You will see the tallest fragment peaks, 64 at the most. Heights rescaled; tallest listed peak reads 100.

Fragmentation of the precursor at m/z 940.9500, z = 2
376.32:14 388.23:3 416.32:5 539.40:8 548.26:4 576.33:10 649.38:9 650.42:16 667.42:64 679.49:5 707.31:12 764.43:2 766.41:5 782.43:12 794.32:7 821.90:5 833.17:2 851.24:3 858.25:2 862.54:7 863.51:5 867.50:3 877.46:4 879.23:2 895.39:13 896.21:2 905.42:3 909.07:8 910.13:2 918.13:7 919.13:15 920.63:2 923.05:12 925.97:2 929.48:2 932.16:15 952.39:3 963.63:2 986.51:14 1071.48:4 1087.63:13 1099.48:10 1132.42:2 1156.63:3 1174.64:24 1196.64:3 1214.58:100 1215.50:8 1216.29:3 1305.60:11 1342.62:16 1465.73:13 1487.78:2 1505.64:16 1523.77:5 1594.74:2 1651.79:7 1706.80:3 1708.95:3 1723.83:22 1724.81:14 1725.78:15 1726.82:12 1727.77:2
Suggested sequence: [TMT6plex]-GEC[Carbamidomethyl]MSTGFDQYK[TMT6plex] (very high)
PTMs: a TMT 6/10/11-plex tag on the N-terminus, carbamidomethylation on C3 and a TMT 6/10/11-plex tag on K12; Formula: C75[13C]8H127N17[15N]2O26S2; Calculated mass: 1879.8850 Da; Explained intensity: 72%; Bond coverage: 11 of 11; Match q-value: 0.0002; Species: Mus musculus; Observed mass: 1879.885 Da; Order taken from the database: none
Fragment assignments: 376.32: y1, 388.23: a2, 416.32: b2, 539.40: y2, 548.26: a3, 576.33: b3, 649.38: y3-H2O, 650.42: y3-NH3, 667.42: y3, 707.31: b4, 764.43: y4-H2O, 766.41: a5, 782.43: y4, 794.32: b5, 867.50: a6, 877.46: b6-H2O, 895.39: b6, 896.21: b6 iso1, 929.48: y5, 932.16: prec-H2O 2+, 952.39: b7, 986.51: y6, 1071.48: a8, 1087.63: y7, 1099.48: b8, 1156.63: y8-H2O, 1174.64: y8, 1196.64: b9-H2O, 1214.58: b9, 1215.50: b9 iso1, 1305.60: y9, 1342.62: b10, 1465.73: y10, 1487.78: b11-H2O, 1505.64: b11, 1594.74: y11

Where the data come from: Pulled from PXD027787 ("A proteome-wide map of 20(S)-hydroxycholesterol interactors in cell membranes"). The sample was obtained from Mus musculus. The sample: strain: NIH3T3; material: cell lysate; extract: biotinylated 20(S)-hydroxycholesterol probe pulldown; method: TMT6plex labelling, real-time search. Enzyme: trypsin. Peptide fragmentation: CID. Fragment masses are of low resolution, good to about 0.5 m/z.